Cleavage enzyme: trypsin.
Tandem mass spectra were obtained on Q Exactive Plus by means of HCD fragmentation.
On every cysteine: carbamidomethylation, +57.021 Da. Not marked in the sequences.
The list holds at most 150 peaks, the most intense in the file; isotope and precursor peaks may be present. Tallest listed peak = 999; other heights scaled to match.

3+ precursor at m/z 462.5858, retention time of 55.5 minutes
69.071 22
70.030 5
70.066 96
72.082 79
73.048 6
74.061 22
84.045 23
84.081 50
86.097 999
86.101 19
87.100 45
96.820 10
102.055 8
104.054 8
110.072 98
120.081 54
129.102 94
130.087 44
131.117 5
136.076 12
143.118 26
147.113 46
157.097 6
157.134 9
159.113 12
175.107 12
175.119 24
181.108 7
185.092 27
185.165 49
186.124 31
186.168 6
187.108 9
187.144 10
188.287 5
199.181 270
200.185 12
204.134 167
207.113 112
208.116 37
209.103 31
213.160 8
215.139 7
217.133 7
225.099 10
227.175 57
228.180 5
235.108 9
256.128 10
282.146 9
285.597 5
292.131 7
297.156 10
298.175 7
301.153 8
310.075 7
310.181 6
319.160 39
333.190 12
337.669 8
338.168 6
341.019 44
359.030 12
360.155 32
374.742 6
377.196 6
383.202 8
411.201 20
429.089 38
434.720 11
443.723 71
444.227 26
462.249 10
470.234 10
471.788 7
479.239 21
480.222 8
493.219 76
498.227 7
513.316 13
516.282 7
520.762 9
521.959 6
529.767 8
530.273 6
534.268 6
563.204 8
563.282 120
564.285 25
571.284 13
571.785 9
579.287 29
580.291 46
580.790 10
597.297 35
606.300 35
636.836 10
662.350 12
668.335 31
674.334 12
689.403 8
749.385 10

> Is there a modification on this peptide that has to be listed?
No, nothing to report.

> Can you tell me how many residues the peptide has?
The peptide is 13 residues long.

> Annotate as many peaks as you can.
  70.066 P immonium
  72.082 V immonium
  74.061 y1++
  84.081 K-NH3 immonium
  86.097 L/I immonium
  87.100 L/I immonium isotope
  110.072 H immonium
  120.081 F immonium
  129.102 y1-H2O+
  130.087 y1-NH3+
  147.113 y1+
  181.108 int. AH-CO
  186.124 y2-H2O+
  187.108 y2-NH3+
  187.144 int. LT-CO
  199.181 a2+
  200.185 a2+ isotope
  204.134 y2+
  209.103 int. AH
  215.139 int. LT
  225.099 int. HS
  227.175 b2+
  228.180 b2+ isotope
  282.146 y5++
  301.153 y3-H2O+
  310.181 b6-H2O++
  319.160 y3+
  360.155 int. PFD
  411.201 int. TTAH
  434.720 y8-H2O++
  443.723 y8++
  444.227 y8++ isotope
  470.234 y9-H2O++
  479.239 y9++
  520.762 y10-H2O++
  529.767 y10++
  530.273 y10++ isotope
  563.282 y5+
  564.285 y5+ isotope
  571.284 y11-H2O++
  571.785 y11-H2O++ isotope
  580.291 y11++
  580.790 y11++ isotope
  636.836 y12++
  662.350 y6+
  749.385 y7+

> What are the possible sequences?
#1 LLTTAHSVPFDGK	99%
Likely interfering peptide: EVRPDAIICTGR, 3+, precursor 462.91. Ions: y1+ 175.119, y3+ 333.190, y4+ 493.219, b5+ 597.297, y5+ 606.300, b6+ 668.335